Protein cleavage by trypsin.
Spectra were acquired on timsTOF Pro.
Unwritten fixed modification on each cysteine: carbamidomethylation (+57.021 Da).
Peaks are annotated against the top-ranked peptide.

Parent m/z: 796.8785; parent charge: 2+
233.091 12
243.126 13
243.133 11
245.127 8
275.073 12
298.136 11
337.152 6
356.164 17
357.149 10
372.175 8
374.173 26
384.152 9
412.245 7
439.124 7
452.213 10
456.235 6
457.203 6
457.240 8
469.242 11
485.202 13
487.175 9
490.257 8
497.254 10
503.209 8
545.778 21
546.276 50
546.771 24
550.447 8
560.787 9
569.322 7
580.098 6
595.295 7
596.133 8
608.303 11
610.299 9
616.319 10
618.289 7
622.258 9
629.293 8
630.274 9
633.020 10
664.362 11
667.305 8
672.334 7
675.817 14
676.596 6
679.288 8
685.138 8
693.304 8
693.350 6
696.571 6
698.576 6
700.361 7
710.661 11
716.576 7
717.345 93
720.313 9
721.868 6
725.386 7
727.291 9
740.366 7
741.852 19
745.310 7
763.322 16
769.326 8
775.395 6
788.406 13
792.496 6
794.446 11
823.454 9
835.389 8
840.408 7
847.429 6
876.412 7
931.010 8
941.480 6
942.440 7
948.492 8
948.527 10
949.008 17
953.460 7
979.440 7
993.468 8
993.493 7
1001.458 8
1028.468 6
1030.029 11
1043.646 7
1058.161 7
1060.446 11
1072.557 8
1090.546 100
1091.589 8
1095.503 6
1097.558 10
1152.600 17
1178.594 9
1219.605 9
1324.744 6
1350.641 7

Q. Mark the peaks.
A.
243.133  b2+
356.164  b3-H2O+
374.173  b3+
485.202  b4-H2O+
497.254  y8++
503.209  b4+
545.778  y9++
546.771  b9-H2O++
610.299  y10++
675.817  y11++
717.345  y6+
745.310  b6-H2O+
763.322  b6+
876.412  b7+
993.493  y8+
1072.557  y9-H2O+
1090.546  y9+
1219.605  y10+
1350.641  y11+

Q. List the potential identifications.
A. ELMEPYIPHYTSL
Certainty: almost certain, 99%